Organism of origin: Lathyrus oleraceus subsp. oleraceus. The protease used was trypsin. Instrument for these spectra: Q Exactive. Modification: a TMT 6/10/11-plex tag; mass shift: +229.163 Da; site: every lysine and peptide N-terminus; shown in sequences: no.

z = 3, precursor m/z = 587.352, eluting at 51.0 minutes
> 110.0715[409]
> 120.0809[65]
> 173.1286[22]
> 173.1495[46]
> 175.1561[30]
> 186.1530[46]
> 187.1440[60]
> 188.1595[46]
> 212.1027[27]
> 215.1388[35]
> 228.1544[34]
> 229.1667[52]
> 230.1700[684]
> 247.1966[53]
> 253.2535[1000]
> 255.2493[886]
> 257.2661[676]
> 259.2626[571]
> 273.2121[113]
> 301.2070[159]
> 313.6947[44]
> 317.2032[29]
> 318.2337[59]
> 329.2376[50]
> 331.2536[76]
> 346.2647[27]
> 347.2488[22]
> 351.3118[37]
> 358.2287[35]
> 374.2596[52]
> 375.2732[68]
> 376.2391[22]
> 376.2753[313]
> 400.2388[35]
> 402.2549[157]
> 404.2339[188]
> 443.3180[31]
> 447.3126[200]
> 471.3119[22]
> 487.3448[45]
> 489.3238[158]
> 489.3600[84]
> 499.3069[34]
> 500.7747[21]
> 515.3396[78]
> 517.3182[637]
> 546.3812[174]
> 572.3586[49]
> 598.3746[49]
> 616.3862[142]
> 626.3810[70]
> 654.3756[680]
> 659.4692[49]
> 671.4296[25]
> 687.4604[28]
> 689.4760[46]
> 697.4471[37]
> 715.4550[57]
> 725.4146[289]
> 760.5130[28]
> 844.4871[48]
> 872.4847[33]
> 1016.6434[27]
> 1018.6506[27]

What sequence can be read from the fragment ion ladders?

Neutral precursor mass: 1759.034 Da, from m/z 587.352 at charge 3+.

y series, read from the C-terminus, starting from water plus a proton (19.018):
y1 376.2753: +357.2575 = K(+229.16)
y2 447.3126: +71.0373 = A
y3 546.3812: +99.0686 = V
y4 659.4692: +113.0880 = L/I
y5 760.5130: +101.0438 = T
From: last y ion; to: whole peptide (MH+); difference: 999.53 = a gap (residues unknown)

Reading from the N-terminal end, the b series starts at a proton (1.007):
b1 317.2032: +316.1959 = S with the terminal +229.16
b2 404.2339: +87.0307 = S
b3 517.3182: +113.0843 = L/I
b4 654.3756: +137.0574 = H
b5 725.4146: +71.0390 = A
b6 872.4847: +147.0701 = F

Across the two ladders, b 872.4847 to the complement of y 760.5130: 128.05 = Q

Sequence matched: SSLHAFQTIVAK (theoretical mass 1759.040 Da). The steps do not tell L from I, so the letters chosen there are not shown by the ladders.

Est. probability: 0.99
Explained peaks:
mz,ion
230.1700,cleaved tag
654.3756,b4
517.3182,b3
110.0715,immonium H
376.2753,y1
725.4146,b5
447.3126,y2
404.2339,b2
546.3812,y3
489.3238,a3
626.3810,a4
120.0809,immonium F
659.4692,y4
844.4871,a6
499.3069,b3-H2O
872.4847,b6
317.2032,b1
760.5130,y5
376.2391,a2
500.7747,b7^2